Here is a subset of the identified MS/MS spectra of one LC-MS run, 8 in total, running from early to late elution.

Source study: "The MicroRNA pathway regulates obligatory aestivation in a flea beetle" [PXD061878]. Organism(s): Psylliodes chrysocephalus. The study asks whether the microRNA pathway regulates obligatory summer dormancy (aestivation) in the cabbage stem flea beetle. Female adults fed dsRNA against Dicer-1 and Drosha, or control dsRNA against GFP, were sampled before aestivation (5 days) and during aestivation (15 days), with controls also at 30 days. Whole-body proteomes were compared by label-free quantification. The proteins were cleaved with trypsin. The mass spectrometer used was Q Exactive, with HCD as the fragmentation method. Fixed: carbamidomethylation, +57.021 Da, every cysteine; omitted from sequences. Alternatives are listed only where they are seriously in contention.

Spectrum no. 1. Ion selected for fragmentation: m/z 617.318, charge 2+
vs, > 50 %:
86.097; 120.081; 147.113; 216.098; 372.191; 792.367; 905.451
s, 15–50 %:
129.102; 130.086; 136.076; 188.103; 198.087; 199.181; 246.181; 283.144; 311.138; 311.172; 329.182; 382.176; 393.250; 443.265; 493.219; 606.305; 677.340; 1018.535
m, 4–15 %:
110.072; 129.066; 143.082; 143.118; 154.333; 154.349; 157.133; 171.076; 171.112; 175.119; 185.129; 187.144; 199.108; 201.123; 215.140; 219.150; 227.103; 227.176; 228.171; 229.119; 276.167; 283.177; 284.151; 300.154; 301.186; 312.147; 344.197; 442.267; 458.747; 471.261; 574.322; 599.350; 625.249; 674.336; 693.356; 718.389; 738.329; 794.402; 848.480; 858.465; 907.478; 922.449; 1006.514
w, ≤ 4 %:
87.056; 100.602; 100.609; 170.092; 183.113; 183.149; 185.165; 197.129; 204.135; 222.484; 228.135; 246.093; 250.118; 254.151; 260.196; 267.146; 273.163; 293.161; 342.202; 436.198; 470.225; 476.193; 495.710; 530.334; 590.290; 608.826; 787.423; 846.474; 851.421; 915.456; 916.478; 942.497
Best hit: NTLIDALGCTR (99%)
Modifications: only the fixed ones; Elemental formula: C50H88N16O18S; Theoretical neutral mass: 1232.6183 Da; Matched intensity: 49%; Backbone bonds with an ion: 9 of 10; From protein: Aminopeptidase N (PSYICH_LOCUS12942, A0A9P0GJL7); Protein's organism: Psylliodes chrysocephalus
Fragment ions:
- 175.119: y1
- 276.167: y2
- 436.198: y3
- 493.219: y4
- 606.305: y5
- 677.340: y6
- 792.367: y7
- 905.451: y8
- 1018.535: y9
- 216.098: b2
- 329.182: b3
- 442.267: b4
- 476.193: y4-NH3
- 198.087: b2-H2O
- 311.172: b3-H2O
- 87.056: a1
- 188.103: a2
- 301.186: a3
- 143.118: internal-LG-CO
- 157.133: internal-AL-CO
- 171.112: internal-LG
- 185.129: internal-AL
- 187.144: internal-TL-CO
- 197.129: internal-TL-H2O
- 199.181: internal-LI-CO
- 201.123: internal-ID-CO
- 215.140: internal-TL
- 227.176: internal-LI
- 229.119: internal-ID
- 300.154: internal-IDA
- 342.202: internal-LID
- 86.097: imm L/I
Apparently also in the isolation window: YFAIITDM(+15.99)DK (2+), giving y1 147.113, b2 311.138, b3 382.176, y5 625.249, y6 738.329, y7 851.421, y8 922.449

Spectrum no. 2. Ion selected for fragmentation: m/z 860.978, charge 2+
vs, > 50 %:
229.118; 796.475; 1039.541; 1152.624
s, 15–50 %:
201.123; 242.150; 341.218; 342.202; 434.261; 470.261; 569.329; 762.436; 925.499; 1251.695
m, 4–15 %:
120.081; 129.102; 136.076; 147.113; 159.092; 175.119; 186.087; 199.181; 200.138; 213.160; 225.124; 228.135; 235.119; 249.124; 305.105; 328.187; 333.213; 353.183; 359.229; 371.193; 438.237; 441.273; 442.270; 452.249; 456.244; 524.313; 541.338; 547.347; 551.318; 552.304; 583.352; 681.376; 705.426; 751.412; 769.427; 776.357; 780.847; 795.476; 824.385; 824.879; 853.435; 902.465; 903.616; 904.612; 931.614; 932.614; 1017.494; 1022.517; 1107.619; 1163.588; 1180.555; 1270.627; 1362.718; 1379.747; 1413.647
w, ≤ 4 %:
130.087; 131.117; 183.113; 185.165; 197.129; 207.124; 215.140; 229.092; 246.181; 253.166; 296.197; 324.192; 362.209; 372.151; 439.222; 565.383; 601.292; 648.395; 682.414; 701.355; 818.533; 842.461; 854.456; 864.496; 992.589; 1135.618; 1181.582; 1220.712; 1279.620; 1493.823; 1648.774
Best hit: VEIQVINYGGTITSVK (99%)
Modifications: none; Elemental formula: C77H129N19O25; Theoretical neutral mass: 1719.9407 Da; Matched intensity: 63%; Backbone bonds with an ion: 13 of 15; From protein: Aldose 1-epimerase (PSYICH_LOCUS2134, A0A9P0CKM4); Protein's organism: Psylliodes chrysocephalus
Fragment ions:
- 147.113: y1
- 246.181: y2
- 333.213: y3
- 434.261: y4
- 547.347: y5
- 648.395: y6
- 762.436: y8
- 925.499: y9
- 1039.541: y10
- 1152.624: y11
- 1251.695: y12
- 1379.747: y13
- 229.118: b2
- 342.202: b3
- 470.261: b4
- 569.329: b5
- 682.414: b6
- 129.102: y1-H2O
- 130.087: y1-NH3
- 1022.517: y10-NH3
- 1362.718: y13-NH3
- 681.376: y13-H2O++
- 324.192: b3-H2O
- 452.249: b4-H2O
- 551.318: b5-H2O
- 552.304: b5-NH3
- 201.123: a2
- 442.270: a4
- 541.338: a5
- 185.165: internal-VI-CO
- 197.129: internal-TI-H2O
- 200.138: internal-QV-CO
- 213.160: internal-VI
- 215.140: internal-TI
- 228.135: internal-QV
- 242.150: internal-IQ
- 341.218: internal-IQV
- 353.183: internal-EIQ-H2O
- 371.193: internal-EIQ
- 136.076: imm Y

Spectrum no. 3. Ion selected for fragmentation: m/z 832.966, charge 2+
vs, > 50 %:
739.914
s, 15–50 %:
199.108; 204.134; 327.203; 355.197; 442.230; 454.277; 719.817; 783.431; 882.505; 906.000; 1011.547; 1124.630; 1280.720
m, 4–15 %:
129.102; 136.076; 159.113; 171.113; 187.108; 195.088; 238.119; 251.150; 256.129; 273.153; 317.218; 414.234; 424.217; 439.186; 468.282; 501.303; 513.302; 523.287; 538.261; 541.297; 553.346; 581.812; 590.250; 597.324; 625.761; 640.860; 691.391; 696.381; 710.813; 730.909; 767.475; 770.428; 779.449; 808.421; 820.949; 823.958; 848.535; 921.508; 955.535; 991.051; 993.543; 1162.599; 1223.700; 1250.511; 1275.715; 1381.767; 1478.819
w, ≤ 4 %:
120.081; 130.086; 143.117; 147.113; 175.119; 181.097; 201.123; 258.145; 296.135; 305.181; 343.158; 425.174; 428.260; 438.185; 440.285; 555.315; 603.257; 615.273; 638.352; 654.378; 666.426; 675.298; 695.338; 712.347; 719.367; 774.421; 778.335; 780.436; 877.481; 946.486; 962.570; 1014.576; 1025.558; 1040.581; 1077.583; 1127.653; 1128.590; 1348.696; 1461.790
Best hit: GHTEILTAILDPVTGK (85%)
Modifications: none; Elemental formula: C74H125N19O24; Theoretical neutral mass: 1663.9145 Da; Matched intensity: 10%; Backbone bonds with an ion: 9 of 15; From protein: Moesin/ezrin/radixin homolog 1 (PSYICH_LOCUS12471, A0A9P0D1A4); Protein's organism: Psylliodes chrysocephalus
Fragment ions:
- 147.113: y1
- 204.134: y2
- 305.181: y3
- 501.303: y5
- 1014.576: y10
- 1127.653: y11
- 195.088: b2
- 296.135: b3
- 425.174: b4
- 538.261: b5
- 1461.790: b14
- 129.102: y1-H2O
- 130.086: y1-NH3
- 187.108: y2-NH3
- 823.958: p-H2O++

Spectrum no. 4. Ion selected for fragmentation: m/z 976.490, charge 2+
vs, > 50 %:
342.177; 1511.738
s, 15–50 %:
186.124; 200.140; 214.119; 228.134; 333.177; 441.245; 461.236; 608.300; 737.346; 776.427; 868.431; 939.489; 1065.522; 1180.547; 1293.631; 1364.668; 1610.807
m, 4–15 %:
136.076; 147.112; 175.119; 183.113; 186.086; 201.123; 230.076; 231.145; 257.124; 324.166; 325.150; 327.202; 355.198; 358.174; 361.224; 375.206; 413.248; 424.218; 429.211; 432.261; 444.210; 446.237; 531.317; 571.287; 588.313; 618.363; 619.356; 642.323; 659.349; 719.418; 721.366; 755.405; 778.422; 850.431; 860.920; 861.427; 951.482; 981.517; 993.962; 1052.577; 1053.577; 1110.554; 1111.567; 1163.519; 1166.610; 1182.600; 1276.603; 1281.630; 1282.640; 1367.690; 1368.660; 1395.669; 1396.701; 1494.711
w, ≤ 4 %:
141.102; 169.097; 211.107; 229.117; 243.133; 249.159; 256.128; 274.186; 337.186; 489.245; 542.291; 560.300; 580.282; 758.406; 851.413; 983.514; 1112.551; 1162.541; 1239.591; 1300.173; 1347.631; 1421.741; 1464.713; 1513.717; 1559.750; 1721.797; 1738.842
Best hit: NVQVFALDNTIEFQGEK (99%)
Modifications: none; Elemental formula: C87H134N22O29; Theoretical neutral mass: 1950.9687 Da; Matched intensity: 65%; Backbone bonds with an ion: 14 of 16; From protein: Vitellogenin (PSYICH_LOCUS4159, A0A9P0GA57); Protein's organism: Psylliodes chrysocephalus
Fragment ions:
- 147.112: y1
- 333.177: y3
- 461.236: y4
- 608.300: y5
- 737.346: y6
- 850.431: y7
- 951.482: y8
- 1065.522: y9
- 1180.547: y10
- 1293.631: y11
- 1364.668: y12
- 1511.738: y13
- 1610.807: y14
- 214.119: b2
- 342.177: b3
- 441.245: b4
- 588.313: b5
- 659.349: b6
- 444.210: y4-NH3
- 1162.541: y10-H2O
- 1163.519: y10-NH3
- 1276.603: y11-NH3
- 1347.631: y12-NH3
- 1494.711: y13-NH3
- 861.427: y15-NH3++
- 324.166: b3-H2O
- 325.150: b3-NH3
- 424.218: b4-NH3
- 571.287: b5-NH3
- 642.323: b6-NH3
- 755.405: b7-NH3
- 186.124: a2
- 413.248: a4
- 186.086: internal-QG
- 200.140: internal-VQ-CO
- 201.123: internal-LD-CO
- 228.134: internal-VQ
- 229.117: internal-LD
- 230.076: internal-DN
- 243.133: internal-IE
- 327.202: internal-VQV
- 446.237: internal-QVFA

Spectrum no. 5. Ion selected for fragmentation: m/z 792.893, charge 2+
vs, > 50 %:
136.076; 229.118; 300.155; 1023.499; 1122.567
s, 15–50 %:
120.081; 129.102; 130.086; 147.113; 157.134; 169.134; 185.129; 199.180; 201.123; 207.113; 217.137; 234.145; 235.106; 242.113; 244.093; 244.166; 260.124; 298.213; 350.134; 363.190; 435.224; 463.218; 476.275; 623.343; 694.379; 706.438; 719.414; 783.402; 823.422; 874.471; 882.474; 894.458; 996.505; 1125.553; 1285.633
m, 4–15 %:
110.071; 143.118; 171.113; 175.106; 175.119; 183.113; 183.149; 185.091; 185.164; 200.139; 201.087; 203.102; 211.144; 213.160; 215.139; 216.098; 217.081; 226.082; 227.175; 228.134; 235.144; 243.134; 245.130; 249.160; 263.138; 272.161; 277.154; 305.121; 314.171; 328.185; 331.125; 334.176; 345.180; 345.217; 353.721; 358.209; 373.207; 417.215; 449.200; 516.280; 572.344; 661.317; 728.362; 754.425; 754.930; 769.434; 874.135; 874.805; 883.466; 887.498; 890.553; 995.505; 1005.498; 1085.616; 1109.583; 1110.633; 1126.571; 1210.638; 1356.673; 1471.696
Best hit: LDAYVEAEAFLESK (99%)
Modifications: none; Elemental formula: C72H109N15O25; Theoretical neutral mass: 1583.7719 Da; Matched intensity: 54%; Backbone bonds with an ion: 13 of 13; From protein: Obscurin (PSYICH_LOCUS8494, A0A9P0GFX6); Protein's organism: Psylliodes chrysocephalus
Fragment ions:
- 147.113: y1
- 234.145: y2
- 363.190: y3
- 476.275: y4
- 623.343: y5
- 694.379: y6
- 823.422: y7
- 894.458: y8
- 1023.499: y9
- 1122.567: y10
- 1285.633: y11
- 1356.673: y12
- 1471.696: y13
- 229.118: b2
- 300.155: b3
- 463.218: b4
- 129.102: y1-H2O
- 130.086: y1-NH3
- 345.180: y3-H2O
- 1005.498: y9-H2O
- 201.123: a2
- 272.161: a3
- 435.224: a4
- 201.087: internal-EA
- 207.113: internal-AY-CO
- 215.139: internal-LE-CO
- 217.081: internal-ES
- 235.106: internal-AY
- 235.144: internal-YV-CO
- 243.134: internal-LE
- 263.138: internal-YV
- 334.176: internal-AYV
- 350.134: internal-DAY
- 449.200: internal-DAYV
- 120.081: imm F
- 136.076: imm Y

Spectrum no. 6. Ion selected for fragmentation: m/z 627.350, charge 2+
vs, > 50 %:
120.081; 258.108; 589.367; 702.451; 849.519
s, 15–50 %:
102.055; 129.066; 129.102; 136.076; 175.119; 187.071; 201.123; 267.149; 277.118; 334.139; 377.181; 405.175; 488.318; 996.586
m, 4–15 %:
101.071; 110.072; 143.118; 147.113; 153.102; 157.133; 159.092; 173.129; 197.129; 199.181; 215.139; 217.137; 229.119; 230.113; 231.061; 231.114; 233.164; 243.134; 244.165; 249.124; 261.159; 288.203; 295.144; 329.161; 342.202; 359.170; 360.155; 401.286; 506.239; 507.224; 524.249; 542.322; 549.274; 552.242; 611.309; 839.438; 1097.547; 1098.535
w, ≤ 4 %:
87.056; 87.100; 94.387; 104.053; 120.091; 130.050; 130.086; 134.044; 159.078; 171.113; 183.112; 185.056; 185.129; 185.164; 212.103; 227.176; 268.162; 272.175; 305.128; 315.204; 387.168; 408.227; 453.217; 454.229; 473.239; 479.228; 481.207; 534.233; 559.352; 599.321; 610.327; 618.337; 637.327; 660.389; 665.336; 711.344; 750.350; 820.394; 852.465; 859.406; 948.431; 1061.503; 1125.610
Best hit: AGEFFITSILR (99%)
Modifications: none; Elemental formula: C59H92N14O16; Theoretical neutral mass: 1252.6816 Da; Matched intensity: 73%; Backbone bonds with an ion: 9 of 10; From protein: Lipoyl synthase, mitochondrial (PSYICH_LOCUS10303, A0A9P0GDH3); Protein's organism: Psylliodes chrysocephalus
Fragment ions:
- 175.119: y1
- 288.203: y2
- 401.286: y3
- 488.318: y4
- 589.367: y5
- 702.451: y6
- 849.519: y7
- 996.586: y8
- 129.066: b2
- 258.108: b3
- 405.175: b4
- 552.242: b5
- 665.336: b6
- 387.168: b4-H2O
- 534.233: b5-H2O
- 101.071: a2
- 230.113: a3
- 377.181: a4
- 524.249: a5
- 618.337: p-H2O++
- 159.078: internal-GE-CO
- 173.129: internal-SI-CO
- 183.112: internal-SI-H2O
- 187.071: internal-GE
- 197.129: internal-IT-H2O
- 199.181: internal-IL-CO
- 201.123: internal-SI
- 215.139: internal-IT
- 227.176: internal-IL
- 233.164: internal-FI-CO
- 249.124: internal-EF-CO
- 261.159: internal-FI
- 267.149: internal-FF-CO
- 277.118: internal-EF
- 295.144: internal-FF
- 334.139: internal-GEF
- 408.227: internal-FFI
- 481.207: internal-GEFF
- 102.055: imm E
- 120.081: imm F

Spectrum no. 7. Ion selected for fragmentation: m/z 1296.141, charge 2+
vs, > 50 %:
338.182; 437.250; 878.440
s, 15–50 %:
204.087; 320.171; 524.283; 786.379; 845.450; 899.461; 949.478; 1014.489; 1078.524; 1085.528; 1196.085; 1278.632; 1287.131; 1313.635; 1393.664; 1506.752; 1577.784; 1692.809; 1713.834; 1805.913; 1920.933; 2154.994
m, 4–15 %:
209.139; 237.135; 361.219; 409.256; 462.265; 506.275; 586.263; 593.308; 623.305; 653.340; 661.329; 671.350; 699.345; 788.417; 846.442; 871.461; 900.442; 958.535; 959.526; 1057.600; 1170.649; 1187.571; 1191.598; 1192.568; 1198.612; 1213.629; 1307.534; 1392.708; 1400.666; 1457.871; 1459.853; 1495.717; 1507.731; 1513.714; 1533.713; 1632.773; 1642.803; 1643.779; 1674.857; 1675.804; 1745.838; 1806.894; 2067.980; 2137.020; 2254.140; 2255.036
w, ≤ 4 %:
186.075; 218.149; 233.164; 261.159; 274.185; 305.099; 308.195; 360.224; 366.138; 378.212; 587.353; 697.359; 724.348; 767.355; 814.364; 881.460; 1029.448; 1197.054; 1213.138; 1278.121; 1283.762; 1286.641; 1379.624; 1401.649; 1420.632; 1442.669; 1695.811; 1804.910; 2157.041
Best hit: SIHVSFDIDALDSLEAPSTMTSVR (99%)
Modifications: none; Elemental formula: C111H179N29O40S; Theoretical neutral mass: 2590.2585 Da; Matched intensity: 70%; Backbone bonds with an ion: 19 of 23; From protein: Arginase (PSYICH_LOCUS5618, A0A9P0G702); Protein's organism: Psylliodes chrysocephalus
Fragment ions:
- 274.185: y2
- 361.219: y3
- 462.265: y4
- 593.308: y5
- 878.440: y8
- 949.478: y9
- 1078.524: y10
- 1191.598: y11
- 1278.632: y12
- 1393.664: y13
- 1506.752: y14
- 1577.784: y15
- 1692.809: y16
- 1805.913: y17
- 1920.933: y18
- 2067.980: y19
- 1196.085: y22++
- 338.182: b3
- 437.250: b4
- 524.283: b5
- 671.350: b6
- 786.379: b7
- 899.461: b8
- 1014.489: b9
- 1085.528: b10
- 1198.612: b11
- 1313.635: b12
- 1400.666: b13
- 1642.803: b15
- 1713.834: b16
- 2137.020: y20-H2O
- 1187.571: y22-NH3++
- 320.171: b3-H2O
- 506.275: b5-H2O
- 653.340: b6-H2O
- 881.460: b8-H2O
- 1695.811: b16-H2O
- 409.256: a4
- 1287.131: p-H2O++
- 209.139: internal-HV-CO
- 237.135: internal-HV

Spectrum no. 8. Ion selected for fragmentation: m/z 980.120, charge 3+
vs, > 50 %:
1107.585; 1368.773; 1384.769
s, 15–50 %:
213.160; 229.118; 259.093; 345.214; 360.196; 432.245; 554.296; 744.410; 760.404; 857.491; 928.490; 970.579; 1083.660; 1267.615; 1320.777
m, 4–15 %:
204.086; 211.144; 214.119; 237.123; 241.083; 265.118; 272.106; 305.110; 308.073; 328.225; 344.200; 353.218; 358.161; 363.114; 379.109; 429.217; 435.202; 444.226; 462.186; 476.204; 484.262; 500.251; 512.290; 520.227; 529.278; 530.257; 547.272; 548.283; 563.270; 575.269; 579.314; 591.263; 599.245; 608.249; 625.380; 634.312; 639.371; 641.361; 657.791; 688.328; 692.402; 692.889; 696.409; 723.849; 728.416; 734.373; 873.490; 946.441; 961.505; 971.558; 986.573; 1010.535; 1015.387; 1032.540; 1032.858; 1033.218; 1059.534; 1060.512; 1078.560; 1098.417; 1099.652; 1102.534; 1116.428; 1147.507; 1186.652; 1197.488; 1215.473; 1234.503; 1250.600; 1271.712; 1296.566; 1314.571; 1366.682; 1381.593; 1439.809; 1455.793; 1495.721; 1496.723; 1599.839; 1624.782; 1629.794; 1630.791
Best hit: TYVNCFDDTVVEEVCPGNFLFSPTK (90%)
Modifications: only the fixed ones; Elemental formula: C131H192N30O43S2; Theoretical neutral mass: 2937.3201 Da; Matched intensity: 29%; Backbone bonds with an ion: 13 of 24; From protein: Chitin-binding type-2 domain-containing protein (PSYICH_LOCUS13953, A0A9P0GF50); Protein's organism: Psylliodes chrysocephalus
Fragment ions:
- 345.214: y3
- 432.245: y4
- 579.314: y5
- 692.402: y6
- 1010.535: y9
- 1107.585: y10
- 554.296: y10++
- 1267.615: y11
- 634.312: y11++
- 1366.682: y12
- 1495.721: y13
- 1624.782: y14
- 265.118: b2
- 1015.387: b8
- 1116.428: b9
- 1314.571: b11
- 1250.600: y11-NH3
- 1098.417: b9-H2O
- 1197.488: b10-H2O
- 1296.566: b11-H2O
- 237.123: a2
- 358.161: internal-VEE
- 529.278: internal-PGNFL
- 1496.723: y13 M+1
Apparently also in the isolation window: IVM(+15.99)CAPGMLILPVIMER (2+), giving b2 213.160, b3 360.196, y3 435.202, b4 520.227, y4 548.283, b5 591.263, y6 744.410, y7 857.491, y8 970.579, y9 1083.660, y12 1368.773, y13 1439.809, y14 1599.839